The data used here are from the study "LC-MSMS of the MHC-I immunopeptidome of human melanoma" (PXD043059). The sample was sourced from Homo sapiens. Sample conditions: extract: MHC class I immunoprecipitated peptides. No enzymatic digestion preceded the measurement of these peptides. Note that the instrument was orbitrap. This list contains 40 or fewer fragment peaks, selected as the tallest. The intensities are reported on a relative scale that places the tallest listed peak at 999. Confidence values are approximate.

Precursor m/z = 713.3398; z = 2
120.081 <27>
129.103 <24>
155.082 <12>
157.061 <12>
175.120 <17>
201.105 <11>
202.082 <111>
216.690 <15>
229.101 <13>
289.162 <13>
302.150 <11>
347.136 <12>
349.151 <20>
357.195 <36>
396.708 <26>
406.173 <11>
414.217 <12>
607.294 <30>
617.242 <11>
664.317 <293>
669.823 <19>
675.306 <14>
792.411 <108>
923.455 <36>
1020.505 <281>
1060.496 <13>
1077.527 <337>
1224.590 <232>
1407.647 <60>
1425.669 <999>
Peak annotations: 1425.669 (precursor), 1077.527 (y11), 664.317 (y7), 1020.505 (y10), 1224.590 (y12), 202.082 (b2), 792.411 (y8), 357.195 (internal PMK), 923.455 (y9), 607.294 (y6), 120.081 (immonium F), 396.708 (y8^2+), 349.151 (b3), 669.823 (y13^2+), 175.120 (y1), 289.162 (y3), 229.101 (internal PM), 1060.496 (y11-NH3), 414.217 (internal GPMK), 155.082 (internal GP), 406.173 (b4), 201.105 (internal PM-CO), 302.150 (internal FGP), 617.242 (b6-NH3)
Peptide candidates:
#1 SNFGPMKGGNFGGR: 0.99
Backbone bonds with an ion: 10 of 13
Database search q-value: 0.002